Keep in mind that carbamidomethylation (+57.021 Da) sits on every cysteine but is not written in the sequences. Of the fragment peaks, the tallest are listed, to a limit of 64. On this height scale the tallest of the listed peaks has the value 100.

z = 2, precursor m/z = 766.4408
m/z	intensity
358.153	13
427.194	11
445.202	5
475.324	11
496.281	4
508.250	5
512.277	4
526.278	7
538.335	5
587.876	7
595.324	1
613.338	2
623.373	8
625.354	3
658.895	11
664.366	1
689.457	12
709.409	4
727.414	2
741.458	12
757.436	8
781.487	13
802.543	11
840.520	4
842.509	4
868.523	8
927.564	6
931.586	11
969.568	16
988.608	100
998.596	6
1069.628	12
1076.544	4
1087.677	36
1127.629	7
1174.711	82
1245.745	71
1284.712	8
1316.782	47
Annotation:
ion	m/z
y4	475.324
y6	689.457
y7	802.543
y8	931.586
y9	988.608
y10	1087.677
y11	1174.711
y12	1245.745
y12^2+	623.373
y13	1316.782
y13^2+	658.895
b5	445.202
b13	1284.712
b5-H2O	427.194
p-H2O^2+	757.436
Best candidate: NTAASVGEITLKVTK
How sure: high, 99%
PTMs: none; Formula: C66H118N18O23; Calculated monoisotopic mass: 1530.8617 Da; Bond coverage: 10 of 14; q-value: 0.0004; Source protein: Oxygen-evolving enhancer protein 1-1, chloroplastic (PSBO1, P23321); Protein positions: 277-291; Precursor neutral mass: 1530.867 Da; Order taken from the database: N1-T2, T10-L11, K12-V13, T14-K15

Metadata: Sample from Arabidopsis thaliana. Conditions of this sample: strain: Col-0; time: 2.5 weeks growth; medium: soil, 16 hour photoperiod. Peptides were produced with trypsin as the protease. MS instrument: Q Exactive.